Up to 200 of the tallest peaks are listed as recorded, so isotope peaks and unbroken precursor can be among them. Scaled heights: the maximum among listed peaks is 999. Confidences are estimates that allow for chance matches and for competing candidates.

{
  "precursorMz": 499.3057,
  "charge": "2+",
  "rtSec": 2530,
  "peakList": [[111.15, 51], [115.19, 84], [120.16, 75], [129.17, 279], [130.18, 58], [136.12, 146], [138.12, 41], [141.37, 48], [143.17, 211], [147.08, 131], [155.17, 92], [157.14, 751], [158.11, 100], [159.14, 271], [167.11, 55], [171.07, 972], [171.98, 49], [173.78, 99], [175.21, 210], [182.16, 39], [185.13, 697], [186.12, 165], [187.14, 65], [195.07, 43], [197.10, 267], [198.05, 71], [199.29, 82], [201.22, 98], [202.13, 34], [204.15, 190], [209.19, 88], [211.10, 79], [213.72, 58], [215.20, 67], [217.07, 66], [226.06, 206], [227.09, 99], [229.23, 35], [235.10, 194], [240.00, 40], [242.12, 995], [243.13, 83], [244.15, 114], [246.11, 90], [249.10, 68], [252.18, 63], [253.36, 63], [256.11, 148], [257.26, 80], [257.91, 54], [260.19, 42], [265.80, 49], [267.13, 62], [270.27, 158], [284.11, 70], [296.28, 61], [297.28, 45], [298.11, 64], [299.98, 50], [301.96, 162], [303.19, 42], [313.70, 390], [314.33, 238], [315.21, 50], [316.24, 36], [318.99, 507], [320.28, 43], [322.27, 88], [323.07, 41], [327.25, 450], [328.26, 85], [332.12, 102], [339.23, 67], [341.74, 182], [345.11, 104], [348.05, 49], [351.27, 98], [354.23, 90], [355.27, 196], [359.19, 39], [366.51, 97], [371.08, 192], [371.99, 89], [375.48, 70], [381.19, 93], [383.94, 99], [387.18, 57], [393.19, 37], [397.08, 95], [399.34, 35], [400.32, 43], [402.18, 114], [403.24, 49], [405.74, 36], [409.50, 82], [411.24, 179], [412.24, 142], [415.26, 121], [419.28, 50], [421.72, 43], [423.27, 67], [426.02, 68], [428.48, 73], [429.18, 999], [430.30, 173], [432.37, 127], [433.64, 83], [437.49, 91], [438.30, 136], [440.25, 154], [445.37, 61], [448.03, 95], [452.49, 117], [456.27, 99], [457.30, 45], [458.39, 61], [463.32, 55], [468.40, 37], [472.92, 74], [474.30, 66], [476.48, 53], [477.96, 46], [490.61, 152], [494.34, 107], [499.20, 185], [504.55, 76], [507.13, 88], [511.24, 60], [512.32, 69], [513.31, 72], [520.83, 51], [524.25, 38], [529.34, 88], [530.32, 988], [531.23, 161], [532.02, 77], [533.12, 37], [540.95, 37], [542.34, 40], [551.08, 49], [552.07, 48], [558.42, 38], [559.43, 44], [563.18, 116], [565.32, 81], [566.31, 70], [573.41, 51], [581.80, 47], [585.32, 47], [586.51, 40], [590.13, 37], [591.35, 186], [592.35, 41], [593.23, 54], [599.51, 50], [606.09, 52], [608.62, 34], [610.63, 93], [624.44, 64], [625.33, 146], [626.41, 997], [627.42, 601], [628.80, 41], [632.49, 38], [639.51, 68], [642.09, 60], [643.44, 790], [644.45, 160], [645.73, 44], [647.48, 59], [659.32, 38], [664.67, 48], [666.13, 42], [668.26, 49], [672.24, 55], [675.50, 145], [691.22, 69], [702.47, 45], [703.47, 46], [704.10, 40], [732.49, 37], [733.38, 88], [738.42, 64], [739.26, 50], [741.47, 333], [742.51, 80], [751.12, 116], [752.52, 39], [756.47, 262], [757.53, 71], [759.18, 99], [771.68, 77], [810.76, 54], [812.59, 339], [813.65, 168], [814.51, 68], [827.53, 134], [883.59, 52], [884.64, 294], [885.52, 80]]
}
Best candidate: LGALLTPQGK
Confidence: 0.99
Modified residues: none
Molecular formula: C45H80N12O13
Theoretical neutral mass: 996.5968 Da
Intensity explained: 35%
Order not shown by the fragments: none
Fragment annotation: 147.08 = y1, 204.15 = y2, 332.12 = y3, 429.18 = y4, 530.32 = y5, 643.44 = y6, 756.47 = y7, 827.53 = y8, 884.64 = y9, 171.07 = b2, 242.12 = b3, 355.27 = b4, 468.40 = b5, 411.24 = y4-H2O, 512.32 = y5-H2O, 625.33 = y6-H2O, 626.41 = y6-NH3, 738.42 = y7-H2O, 143.17 = a2, 327.25 = a4, 490.61 = prec-H2O++, 430.30 = y4 isotope, 531.23 = y5 isotope, 644.45 = y6 isotope, 757.53 = y7 isotope, 885.52 = y9 isotope

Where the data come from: Sample: Methylorubrum extorquens PA1. Conditions of this sample: strain: PA1; material: bacterial cells. The protease here was trypsin. Measured on Orbitrap Fusion (HCD). Fragment masses are of low resolution, good to about 0.5 m/z.